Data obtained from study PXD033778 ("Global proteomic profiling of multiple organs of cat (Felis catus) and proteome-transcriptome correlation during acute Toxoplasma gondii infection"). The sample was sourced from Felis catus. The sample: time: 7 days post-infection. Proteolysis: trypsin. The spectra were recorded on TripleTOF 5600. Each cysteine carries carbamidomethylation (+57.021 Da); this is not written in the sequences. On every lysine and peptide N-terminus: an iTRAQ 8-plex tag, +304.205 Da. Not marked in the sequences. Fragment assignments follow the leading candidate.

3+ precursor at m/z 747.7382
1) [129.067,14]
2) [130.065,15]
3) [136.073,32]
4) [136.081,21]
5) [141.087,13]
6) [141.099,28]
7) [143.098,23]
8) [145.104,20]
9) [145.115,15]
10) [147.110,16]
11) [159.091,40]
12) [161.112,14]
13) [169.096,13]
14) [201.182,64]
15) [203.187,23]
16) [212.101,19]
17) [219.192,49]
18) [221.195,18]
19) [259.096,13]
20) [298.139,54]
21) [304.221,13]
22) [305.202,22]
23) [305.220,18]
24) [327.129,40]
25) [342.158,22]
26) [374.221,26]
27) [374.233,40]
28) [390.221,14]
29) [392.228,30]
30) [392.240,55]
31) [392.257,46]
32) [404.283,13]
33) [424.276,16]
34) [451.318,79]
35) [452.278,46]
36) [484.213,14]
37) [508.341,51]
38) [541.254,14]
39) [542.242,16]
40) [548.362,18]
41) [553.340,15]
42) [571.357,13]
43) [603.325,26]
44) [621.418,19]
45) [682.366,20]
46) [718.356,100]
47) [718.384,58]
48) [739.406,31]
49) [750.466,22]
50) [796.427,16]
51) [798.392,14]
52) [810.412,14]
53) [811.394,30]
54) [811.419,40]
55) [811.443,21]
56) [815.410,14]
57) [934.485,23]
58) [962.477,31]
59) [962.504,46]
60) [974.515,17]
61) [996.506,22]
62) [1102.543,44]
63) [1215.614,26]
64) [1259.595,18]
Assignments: y1 = 451.318; y2 = 508.341; y3 = 621.418; y4 = 750.466; b1 = 452.278; b2 = 553.340; b3 = 682.366; b4 = 811.419; b6 = 1102.543; b7 = 1215.614
Matches:
1. FTEEYQLFEELGK	high
Mods: only the fixed ones
Elemental formula: C90[13C]14H157N21[15N]2O31
Monoisotopic mass: 2240.1826 Da
Matched intensity: 20%
Bond coverage: 10 of 12